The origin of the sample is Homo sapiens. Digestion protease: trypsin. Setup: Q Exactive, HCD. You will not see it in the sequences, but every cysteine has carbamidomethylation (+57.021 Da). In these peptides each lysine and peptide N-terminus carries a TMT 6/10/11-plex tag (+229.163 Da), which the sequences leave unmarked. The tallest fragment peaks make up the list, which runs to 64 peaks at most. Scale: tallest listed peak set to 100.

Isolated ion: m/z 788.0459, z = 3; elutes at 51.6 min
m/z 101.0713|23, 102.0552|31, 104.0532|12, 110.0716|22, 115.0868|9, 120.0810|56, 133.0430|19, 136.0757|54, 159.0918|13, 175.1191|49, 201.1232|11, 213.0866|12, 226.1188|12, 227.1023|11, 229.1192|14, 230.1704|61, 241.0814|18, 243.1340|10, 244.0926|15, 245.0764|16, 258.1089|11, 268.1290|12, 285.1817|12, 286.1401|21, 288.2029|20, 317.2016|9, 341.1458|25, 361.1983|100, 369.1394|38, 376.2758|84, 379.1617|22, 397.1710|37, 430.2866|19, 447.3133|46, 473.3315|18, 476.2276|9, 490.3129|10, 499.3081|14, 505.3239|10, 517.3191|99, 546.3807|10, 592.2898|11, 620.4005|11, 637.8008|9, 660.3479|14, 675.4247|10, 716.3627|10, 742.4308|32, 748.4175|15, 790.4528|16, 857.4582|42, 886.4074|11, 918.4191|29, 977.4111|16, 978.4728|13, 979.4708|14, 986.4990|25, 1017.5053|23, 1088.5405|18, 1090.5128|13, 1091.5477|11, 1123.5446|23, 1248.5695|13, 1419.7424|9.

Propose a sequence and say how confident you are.
SLSPQDEQCAVEEALDWR
P(correct): 99%

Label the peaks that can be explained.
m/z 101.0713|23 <immonium Q>, 102.0552|31 <immonium E>, 104.0532|12 <?>, 110.0716|22 <?>, 115.0868|9 <?>, 120.0810|56 <?>, 133.0430|19 <immonium C(cam)>, 136.0757|54 <?>, 159.0918|13 <immonium W>, 175.1191|49 <y1>, 201.1232|11 <?>, 213.0866|12 <?>, 226.1188|12 <?>, 227.1023|11 <?>, 229.1192|14 <?>, 230.1704|61 <tag ion>, 241.0814|18 <?>, 243.1340|10 <?>, 244.0926|15 <?>, 245.0764|16 <?>, 258.1089|11 <?>, 268.1290|12 <?>, 285.1817|12 <?>, 286.1401|21 <?>, 288.2029|20 <?>, 317.2016|9 <b1>, 341.1458|25 <internal PQD>, 361.1983|100 <y2>, 369.1394|38 <?>, 376.2758|84 <?>, 379.1617|22 <?>, 397.1710|37 <?>, 430.2866|19 <b2>, 447.3133|46 <?>, 473.3315|18 <?>, 476.2276|9 <y3>, 490.3129|10 <?>, 499.3081|14 <b3-H2O>, 505.3239|10 <?>, 517.3191|99 <b3>, 546.3807|10 <?>, 592.2898|11 <?>, 620.4005|11 <?>, 637.8008|9 <?>, 660.3479|14 <y5>, 675.4247|10 <?>, 716.3627|10 <?>, 742.4308|32 <b5>, 748.4175|15 <?>, 790.4528|16 <?>, 857.4582|42 <b6>, 886.4074|11 <?>, 918.4191|29 <?>, 977.4111|16 <?>, 978.4728|13 <?>, 979.4708|14 <?>, 986.4990|25 <b7>, 1017.5053|23 <y8>, 1088.5405|18 <y9>, 1090.5128|13 <?>, 1091.5477|11 <?>, 1123.5446|23 <?>, 1248.5695|13 <y10>, 1419.7424|9 <?>.

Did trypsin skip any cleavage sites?
Zero missed sites.

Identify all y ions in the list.
y1, y2, y3, y5, y8, y9 and y10.

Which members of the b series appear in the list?
b1, b2, b3, b5, b6 and b7.

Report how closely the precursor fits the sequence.
Computed m/z 788.0443, giving +2.1 ppm error.